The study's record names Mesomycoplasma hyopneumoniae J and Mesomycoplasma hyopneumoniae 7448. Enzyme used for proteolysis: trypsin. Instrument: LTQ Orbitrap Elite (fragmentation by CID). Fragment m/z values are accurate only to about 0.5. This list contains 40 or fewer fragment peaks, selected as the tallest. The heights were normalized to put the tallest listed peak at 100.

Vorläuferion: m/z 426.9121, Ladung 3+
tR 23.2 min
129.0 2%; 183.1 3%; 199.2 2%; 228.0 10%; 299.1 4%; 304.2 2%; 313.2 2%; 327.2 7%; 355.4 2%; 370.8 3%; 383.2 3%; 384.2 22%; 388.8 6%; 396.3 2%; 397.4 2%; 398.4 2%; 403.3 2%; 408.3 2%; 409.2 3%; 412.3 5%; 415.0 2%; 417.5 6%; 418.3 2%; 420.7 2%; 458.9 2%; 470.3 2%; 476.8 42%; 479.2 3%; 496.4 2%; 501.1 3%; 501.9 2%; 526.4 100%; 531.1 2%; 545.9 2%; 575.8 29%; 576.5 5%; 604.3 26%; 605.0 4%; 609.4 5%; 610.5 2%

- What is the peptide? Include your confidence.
  AGVVVIDELAHR
Match confidence: 0.99

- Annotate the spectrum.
  y3 at 383.2; y4 at 496.4; y6++ at 370.8; y8++ at 476.8; y9++ at 526.4; y10++ at 575.8; y10+++ at 384.2; y11++ at 604.3; b3 at 228.0; b4 at 327.2; b5-H2O at 408.3

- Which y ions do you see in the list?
  y3, y4, y6, y8, y9, y10 and y11.

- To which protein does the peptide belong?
  Putative aminopeptidase (MHJ_0125, Q4AAK4, Mesomycoplasma hyopneumoniae), residues 182 to 193.

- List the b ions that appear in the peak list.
  b3 and b4.

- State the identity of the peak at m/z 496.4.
  Ion: y4. m/z: 496.4. Corresponds to the last 4 residues (LAHR), charge 1+.